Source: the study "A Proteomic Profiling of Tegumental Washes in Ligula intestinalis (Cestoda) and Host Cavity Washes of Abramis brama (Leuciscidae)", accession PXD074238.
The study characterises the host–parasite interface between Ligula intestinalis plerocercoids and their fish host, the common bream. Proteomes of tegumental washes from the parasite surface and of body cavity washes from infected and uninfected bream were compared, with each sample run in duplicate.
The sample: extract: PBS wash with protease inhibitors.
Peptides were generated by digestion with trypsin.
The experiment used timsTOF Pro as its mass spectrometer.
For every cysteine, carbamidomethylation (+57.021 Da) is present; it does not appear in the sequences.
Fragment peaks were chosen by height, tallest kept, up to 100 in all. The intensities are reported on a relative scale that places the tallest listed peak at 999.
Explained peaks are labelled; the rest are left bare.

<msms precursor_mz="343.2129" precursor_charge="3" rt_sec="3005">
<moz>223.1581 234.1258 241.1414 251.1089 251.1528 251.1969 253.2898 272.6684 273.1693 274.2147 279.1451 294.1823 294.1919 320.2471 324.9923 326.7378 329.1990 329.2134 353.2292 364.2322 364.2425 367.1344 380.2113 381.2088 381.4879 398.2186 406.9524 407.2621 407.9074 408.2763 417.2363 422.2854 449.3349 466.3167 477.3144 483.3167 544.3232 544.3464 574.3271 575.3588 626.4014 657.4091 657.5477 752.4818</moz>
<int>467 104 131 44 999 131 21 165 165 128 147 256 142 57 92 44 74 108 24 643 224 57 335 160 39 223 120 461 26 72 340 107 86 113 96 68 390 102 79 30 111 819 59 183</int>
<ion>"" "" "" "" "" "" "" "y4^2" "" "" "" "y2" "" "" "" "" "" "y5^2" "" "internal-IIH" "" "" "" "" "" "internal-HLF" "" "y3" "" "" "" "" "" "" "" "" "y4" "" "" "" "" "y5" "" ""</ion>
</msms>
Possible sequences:
* GSLIIHLFK	0.90
Chemical formula: C50H82N12O11
Error: -5.6 ppm
Bond coverage: 4 of 8
Observed mass: 1026.617 Da
Residues the ladder does not order: G1-I4, F8-K9